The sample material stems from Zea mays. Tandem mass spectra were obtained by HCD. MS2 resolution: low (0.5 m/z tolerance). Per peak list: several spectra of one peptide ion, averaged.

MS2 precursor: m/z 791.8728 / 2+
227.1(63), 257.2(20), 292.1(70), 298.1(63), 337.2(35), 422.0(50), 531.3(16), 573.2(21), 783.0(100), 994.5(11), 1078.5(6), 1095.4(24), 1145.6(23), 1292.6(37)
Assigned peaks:
y10++: 573.2
b2+: 292.1
y2-H2O+: 257.2
b3-NH3+: 422.0
b8-NH3+: 994.5
b9-NH3+: 1095.4
prec-H2O++: 783.0
Call: QYFVNEDDTVPQK
Certainty: weak, 60%